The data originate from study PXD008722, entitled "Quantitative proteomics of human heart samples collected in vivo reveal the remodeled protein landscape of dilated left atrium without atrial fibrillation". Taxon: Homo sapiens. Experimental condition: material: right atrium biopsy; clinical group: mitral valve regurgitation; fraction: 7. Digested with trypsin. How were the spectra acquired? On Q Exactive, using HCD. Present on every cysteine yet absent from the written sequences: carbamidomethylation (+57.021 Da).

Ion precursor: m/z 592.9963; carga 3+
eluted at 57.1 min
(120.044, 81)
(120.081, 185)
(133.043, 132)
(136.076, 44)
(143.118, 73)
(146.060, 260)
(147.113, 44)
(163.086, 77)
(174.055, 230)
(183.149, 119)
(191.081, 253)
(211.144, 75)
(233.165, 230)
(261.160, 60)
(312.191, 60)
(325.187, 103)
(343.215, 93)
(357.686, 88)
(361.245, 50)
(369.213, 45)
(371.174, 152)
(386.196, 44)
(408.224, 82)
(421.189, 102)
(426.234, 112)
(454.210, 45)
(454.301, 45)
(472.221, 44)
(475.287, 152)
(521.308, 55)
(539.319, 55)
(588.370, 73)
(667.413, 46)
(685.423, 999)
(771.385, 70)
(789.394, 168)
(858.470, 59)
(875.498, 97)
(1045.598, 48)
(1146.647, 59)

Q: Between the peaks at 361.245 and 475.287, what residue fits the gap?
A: The peaks are 114.042 apart, matching asparagine (N) with residue mass 114.043.

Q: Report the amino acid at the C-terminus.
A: It is lysine (K).

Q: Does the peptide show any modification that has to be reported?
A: Yes - oxidation to kynurenine on W9.

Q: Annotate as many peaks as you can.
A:
immonium F 120.081
immonium C(cam) 133.043
y(1) 147.113
internal PL-CO 183.149
internal PL 211.144
a(2) 233.165
b(2) 261.160
internal PLT 312.191
internal PIN 325.187
y(6)^2+ 343.215
y(3) 361.245
internal PLTG 369.213
internal ICP 371.174
b(3) 421.189
internal PINT 426.234
internal CPLT 472.221
y(4) 475.287
internal PINTL 539.319
y(5) 588.370
y(6)-H2O 667.413
y(6) 685.423
b(7)-H2O 771.385
b(7) 789.394
y(7)-NH3 858.470
y(7) 875.498
y(9) 1045.598
y(10) 1146.647

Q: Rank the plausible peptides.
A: FICPLTGLW(+3.99)PINTLK
P(correct): 90%
Close rivals: none

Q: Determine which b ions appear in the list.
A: b2, b3 and b7.

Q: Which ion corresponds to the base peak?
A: That peak, m/z 685.423, is y(6): the last 6 residues (PINTLK), charge 1+.